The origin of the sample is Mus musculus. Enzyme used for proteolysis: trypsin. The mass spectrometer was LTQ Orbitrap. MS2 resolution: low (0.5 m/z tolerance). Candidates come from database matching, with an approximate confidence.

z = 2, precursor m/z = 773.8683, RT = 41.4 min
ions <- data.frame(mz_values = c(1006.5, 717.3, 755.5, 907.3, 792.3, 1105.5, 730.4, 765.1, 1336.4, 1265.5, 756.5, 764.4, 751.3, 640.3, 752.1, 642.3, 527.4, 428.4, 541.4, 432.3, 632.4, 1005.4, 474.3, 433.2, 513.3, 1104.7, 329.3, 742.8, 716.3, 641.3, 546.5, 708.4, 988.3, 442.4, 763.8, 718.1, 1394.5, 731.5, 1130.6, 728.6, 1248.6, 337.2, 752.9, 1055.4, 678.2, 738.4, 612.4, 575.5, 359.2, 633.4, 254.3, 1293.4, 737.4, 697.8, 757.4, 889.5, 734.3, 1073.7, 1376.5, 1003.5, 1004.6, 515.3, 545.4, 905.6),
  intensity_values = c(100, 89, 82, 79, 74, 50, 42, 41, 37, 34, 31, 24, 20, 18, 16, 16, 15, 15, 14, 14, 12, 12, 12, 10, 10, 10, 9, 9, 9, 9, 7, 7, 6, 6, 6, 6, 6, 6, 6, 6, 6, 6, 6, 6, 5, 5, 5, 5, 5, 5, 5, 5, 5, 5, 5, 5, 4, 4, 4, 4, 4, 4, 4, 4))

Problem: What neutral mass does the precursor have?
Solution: By the relation M = (m/z − 1.00728) × 2, M is 1545.722 Da.

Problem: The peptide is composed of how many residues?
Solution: Length: 14 residues.

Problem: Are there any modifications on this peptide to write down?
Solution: The answer is yes: carbamidomethylation on C4, carbamidomethylation on C8 and a heavy SILAC label on K14.

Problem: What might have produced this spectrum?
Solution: LPAC(cam)VVDC(cam)GTGYTK(+6)
How sure: 99%

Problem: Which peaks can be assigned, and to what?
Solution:
* 1006.5 = y9
* 717.3 = y13^2
* 755.5 = b7
* 907.3 = y8
* 792.3 = y7
* 1105.5 = y10
* 765.1 = precursor-H2O^2
* 1336.4 = y12
* 1265.5 = y11
* 756.5 = b7+i
* 640.3 = b6
* 541.4 = b5
* 632.4 = y6
* 474.3 = y4
* 513.3 = a5
* 641.3 = b6+i
* 988.3 = y9-H2O
* 442.4 = b4
* 1394.5 = b13
* 1130.6 = b11
* 1248.6 = y11-NH3
* 1055.4 = b10-H2O
* 612.4 = a6
* 575.5 = y5
* 1293.4 = b12
* 737.4 = b7-H2O
* 889.5 = y8-H2O
* 1376.5 = b13-H2O

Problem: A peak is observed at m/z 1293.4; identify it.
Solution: The m/z 1293.4 peak is b12, meaning the first 12 residues (LPACVVDCGTGY), charge 1+.

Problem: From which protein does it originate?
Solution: Actin-related protein 3 (Actr3, Q99JY9), residues 5 to 18.

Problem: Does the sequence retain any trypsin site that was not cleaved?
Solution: No site was missed.